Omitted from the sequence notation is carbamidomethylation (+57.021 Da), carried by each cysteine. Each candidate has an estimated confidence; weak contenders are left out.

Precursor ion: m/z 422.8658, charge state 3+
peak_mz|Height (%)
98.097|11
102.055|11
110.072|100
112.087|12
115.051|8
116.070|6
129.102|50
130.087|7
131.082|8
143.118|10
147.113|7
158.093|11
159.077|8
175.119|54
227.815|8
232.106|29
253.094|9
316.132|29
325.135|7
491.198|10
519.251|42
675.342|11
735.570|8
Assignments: 175.119 y1 +R, 519.251 y5, 675.342 y7 +GV, 253.094 b2 +HD, 491.198 b4 +TH, 325.135 b6 2+ +TG, 158.093 y1-NH3, 316.132 b6-H2O 2+, 131.082 int(TG-CO), 159.077 int(TG), 110.072 immonium H, 112.087 immonium R-NH3
Top hit: HDTHTGVSAADR - 0.99
Calculated monoisotopic mass: 1265.5749 Da
Mass error: +0.5 ppm
Explained intensity: 66%
Backbone bonds with an ion: 6 of 11
Protein: 3,4-dihydroxy-2-butanone 4-phosphate synthase (ribBA, Q1D6W6)
Taxon: Myxococcus xanthus

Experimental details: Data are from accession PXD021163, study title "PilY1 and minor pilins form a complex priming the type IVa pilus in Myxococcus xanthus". In terms of species, the sample is from Myxococcus xanthus DK 1622. The proteins underwent trypsin digestion. The instrument used was Q Exactive.